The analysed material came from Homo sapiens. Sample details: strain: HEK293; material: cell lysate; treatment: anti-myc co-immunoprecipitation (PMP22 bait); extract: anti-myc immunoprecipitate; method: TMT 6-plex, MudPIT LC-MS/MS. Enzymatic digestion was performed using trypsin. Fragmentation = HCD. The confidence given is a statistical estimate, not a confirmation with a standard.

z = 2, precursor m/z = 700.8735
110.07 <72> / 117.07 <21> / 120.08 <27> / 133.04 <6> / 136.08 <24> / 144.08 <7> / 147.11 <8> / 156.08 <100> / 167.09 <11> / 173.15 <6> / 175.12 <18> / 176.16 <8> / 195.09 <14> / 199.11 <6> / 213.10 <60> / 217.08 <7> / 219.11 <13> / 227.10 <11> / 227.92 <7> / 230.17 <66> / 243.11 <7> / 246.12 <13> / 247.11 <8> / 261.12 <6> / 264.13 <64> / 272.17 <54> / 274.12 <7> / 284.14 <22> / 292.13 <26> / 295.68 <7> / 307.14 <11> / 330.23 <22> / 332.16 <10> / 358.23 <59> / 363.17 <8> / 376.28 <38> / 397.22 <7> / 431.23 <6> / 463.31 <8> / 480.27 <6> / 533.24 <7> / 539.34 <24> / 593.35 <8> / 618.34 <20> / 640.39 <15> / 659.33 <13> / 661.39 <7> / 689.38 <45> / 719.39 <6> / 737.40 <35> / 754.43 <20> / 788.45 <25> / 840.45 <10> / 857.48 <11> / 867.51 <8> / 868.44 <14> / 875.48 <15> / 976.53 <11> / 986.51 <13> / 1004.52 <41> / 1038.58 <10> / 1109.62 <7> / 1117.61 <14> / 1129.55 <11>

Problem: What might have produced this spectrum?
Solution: [TMT6plex]-QPYAVSELAGH, very high

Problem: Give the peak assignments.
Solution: y1 = 156.08, H immonium = 110.07, intact tag = 230.17, y2 = 213.10, b1 = 358.23, b4 = 689.38, b7 = 1004.52, b5 = 788.45, Y immonium = 136.08, a1 = 330.23, y3 = 284.14, b3 = 618.34, b6 = 875.48, y2-H2O = 195.09, b8 = 1117.61, b7-H2O = 986.51, a7 = 976.53, b6-H2O = 857.48, int(PYA) = 332.16, y4 = 397.22, a4 = 661.39, int(SE) = 217.08, int(PY) = 261.12, int(PYAV) = 431.23